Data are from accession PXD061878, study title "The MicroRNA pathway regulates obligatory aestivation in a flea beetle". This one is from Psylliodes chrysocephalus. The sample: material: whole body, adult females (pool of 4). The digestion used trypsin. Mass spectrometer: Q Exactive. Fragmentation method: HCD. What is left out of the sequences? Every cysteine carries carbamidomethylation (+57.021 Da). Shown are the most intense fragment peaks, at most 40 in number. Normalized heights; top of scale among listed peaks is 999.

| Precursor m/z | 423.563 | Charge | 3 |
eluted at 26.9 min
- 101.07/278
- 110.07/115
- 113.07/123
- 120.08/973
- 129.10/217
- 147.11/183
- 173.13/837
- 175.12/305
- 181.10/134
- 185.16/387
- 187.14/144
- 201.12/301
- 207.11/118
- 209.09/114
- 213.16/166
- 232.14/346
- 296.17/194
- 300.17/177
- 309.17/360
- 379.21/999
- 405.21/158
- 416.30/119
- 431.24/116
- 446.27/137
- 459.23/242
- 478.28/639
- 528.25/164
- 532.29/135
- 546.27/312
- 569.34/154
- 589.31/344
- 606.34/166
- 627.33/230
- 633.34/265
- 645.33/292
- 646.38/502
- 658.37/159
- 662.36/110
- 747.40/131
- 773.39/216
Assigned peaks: 175.12 is y(1); 232.14 is y(2); 379.21 is y(3); 478.28 is y(4); 606.34 is y(5); 589.31 is y(5)-NH3; 209.09 is b(2)-H2O; 459.23 is b(4)-H2O; 546.27 is b(5)-H2O; 645.33 is b(6)-H2O; 773.39 is b(7)-H2O; 662.36 is PIHSVQ internal; 101.07 is immonium Q; 110.07 is immonium H; 120.08 is immonium F
ID: EPIHSVQVFGR
P(correct): 99%
PTMs: none; Matched intensity: 49%; Backbone bonds with an ion: 5 of 10; Protein match: Small ribosomal subunit protein uS9 (PSYICH_LOCUS1641, A0A9P0G587); Location: 11-21; Species: Psylliodes chrysocephalus; Measured neutral mass: 1267.667 Da; Order taken from the database: E1-V6